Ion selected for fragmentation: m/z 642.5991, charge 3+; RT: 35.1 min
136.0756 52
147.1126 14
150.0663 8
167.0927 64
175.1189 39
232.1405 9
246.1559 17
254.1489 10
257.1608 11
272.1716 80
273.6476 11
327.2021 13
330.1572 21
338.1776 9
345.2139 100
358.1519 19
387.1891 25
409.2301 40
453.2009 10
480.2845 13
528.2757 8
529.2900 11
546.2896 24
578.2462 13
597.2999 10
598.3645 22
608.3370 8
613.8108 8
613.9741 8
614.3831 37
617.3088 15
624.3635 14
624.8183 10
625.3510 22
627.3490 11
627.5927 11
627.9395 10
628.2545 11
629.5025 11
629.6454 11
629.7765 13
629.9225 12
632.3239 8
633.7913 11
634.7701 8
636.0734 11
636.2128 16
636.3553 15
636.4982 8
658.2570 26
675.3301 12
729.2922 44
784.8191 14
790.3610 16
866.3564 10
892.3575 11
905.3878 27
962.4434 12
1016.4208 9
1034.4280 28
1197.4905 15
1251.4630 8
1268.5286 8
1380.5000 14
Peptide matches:
1. H(+57.02)YNGEAYEDDEHHPR (0.70)
2. (+57.02)-HYNGEAYEDDEHHPR (0.20)
From protein: DnaJ homolog subfamily A member 1 (DNAJA1, P31689); Location: 375-389
Explained peaks for the leading candidate:
- 175.1189: y1
- 272.1716: y2
- 409.2301: y3
- 546.2896: y4
- 273.6476: y4++
- 675.3301: y5
- 790.3610: y6
- 905.3878: y7
- 453.2009: y7++
- 1034.4280: y8
- 1197.4905: y9
- 1268.5286: y10
- 634.7701: y10++
- 784.8191: y13++
- 866.3564: y14++
- 358.1519: b2
- 658.2570: b5
- 729.2922: b6
- 892.3575: b7
- 1251.4630: b10
- 1380.5000: b11
- 528.2757: y4-H2O
- 1016.4208: y8-H2O
- 167.0927: a1
- 330.1572: a2
- 136.0756: imm. Y

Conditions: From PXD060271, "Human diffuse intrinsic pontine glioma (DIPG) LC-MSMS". Source species: Homo sapiens. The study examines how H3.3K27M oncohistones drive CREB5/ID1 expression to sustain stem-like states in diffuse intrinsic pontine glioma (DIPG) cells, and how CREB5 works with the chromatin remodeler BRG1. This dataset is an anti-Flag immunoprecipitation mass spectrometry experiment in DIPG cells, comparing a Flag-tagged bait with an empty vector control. The proteins underwent trypsin digestion. The instrument in this experiment was Q Exactive HF; ions were fragmented by HCD.